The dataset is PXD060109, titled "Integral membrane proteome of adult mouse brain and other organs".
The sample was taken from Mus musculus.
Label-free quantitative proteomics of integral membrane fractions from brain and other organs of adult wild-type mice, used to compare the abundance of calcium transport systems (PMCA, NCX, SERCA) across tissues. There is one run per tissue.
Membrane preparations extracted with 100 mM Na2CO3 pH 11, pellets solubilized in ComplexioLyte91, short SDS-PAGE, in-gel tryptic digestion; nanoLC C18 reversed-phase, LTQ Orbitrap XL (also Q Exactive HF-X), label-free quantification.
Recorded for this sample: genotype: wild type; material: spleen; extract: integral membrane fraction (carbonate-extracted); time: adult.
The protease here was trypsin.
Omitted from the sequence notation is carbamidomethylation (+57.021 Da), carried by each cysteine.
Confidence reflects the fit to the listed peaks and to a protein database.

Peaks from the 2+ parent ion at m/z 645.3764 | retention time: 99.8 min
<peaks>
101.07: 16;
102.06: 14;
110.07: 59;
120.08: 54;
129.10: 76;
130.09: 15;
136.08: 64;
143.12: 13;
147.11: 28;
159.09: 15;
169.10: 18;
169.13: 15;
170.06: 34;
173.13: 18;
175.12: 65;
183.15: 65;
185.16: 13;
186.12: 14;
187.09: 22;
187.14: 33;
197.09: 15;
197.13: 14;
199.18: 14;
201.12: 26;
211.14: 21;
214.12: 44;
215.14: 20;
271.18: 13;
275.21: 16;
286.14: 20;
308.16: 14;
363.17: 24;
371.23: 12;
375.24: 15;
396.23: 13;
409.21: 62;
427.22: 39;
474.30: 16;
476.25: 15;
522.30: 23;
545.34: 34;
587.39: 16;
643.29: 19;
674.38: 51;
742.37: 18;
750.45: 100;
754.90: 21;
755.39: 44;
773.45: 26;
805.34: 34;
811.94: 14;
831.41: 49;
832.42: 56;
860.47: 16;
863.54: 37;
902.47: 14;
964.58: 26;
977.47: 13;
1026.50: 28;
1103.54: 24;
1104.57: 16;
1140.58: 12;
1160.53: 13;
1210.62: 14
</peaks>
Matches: {"[Gln->pyro-Glu]-QTLTIYQALKK": 0.99}
Modified residues: cyclisation to pyroglutamate on the N-terminus | Molecular formula: C60H100N14O17 | Monoisotopic mass: 1288.7391 Da | Error: -0.7 ppm | Share of listed intensity explained: 36% | Bond coverage: 8 of 10 | Protein: Plectin (Plec, Q9QXS1) | Location: 3846-3856 | Precursor neutral mass: 1288.738 Da | Residues the ladder does not order: Q1-L3
Fragment ions: 101.07 imm. Q; 129.10 y1-H2O; 130.09 y1-NH3; 136.08 imm. Y; 147.11 y1; 275.21 y2; 308.16 b3-H2O; 363.17 internal YQA; 409.21 b4-H2O; 427.22 b4; 476.25 internal IYQA; 522.30 b5-H2O; 587.39 y5; 750.45 y6; 831.41 b7; 863.54 y7; 902.47 b8; 964.58 y8